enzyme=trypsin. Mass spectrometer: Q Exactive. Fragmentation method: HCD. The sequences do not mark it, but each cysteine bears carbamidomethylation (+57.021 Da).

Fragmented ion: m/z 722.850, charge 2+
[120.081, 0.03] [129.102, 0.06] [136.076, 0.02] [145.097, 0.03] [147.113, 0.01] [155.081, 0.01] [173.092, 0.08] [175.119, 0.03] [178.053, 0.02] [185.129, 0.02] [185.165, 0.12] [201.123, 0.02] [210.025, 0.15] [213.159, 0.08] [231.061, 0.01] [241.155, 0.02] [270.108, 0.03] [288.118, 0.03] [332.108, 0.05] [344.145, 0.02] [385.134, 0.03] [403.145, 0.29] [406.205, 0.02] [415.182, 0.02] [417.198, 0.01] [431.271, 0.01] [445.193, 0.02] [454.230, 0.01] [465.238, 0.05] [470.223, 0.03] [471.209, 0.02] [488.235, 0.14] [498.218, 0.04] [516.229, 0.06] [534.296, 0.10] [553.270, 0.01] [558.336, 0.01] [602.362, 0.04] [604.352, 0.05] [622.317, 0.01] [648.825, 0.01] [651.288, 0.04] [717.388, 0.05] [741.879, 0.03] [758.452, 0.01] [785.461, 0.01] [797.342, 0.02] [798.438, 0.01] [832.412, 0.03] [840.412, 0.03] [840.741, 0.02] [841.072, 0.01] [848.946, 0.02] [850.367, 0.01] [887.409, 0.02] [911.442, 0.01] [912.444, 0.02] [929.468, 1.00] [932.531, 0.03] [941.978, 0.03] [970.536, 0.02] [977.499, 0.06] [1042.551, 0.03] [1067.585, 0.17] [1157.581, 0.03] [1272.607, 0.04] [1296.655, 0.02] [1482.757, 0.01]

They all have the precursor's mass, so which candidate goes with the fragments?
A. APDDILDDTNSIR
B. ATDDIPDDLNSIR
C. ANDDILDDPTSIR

Answer: B
b and y ion matches: 1 for A, 13 for B and 1 for C.

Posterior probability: 99%
Ions assigned: 929.468 y8, 403.145 b4, 488.235 a5, 173.092 b2, 516.229 b5, 332.108 int(TDD), 717.388 y6, 465.238 y8^2, 498.218 b5-18, 602.362 y5, 1272.607 y11, 385.134 b4-18, 1042.551 y9, 145.097 a2, 288.118 b3, 832.412 y7, 1157.581 y10, 270.108 b3-18, 175.119 y1, 912.444 y8-17, 344.145 int(DDI), 445.193 int(TDDI), 201.123 int(SI), 155.081 b2-18, 231.061 int(DD)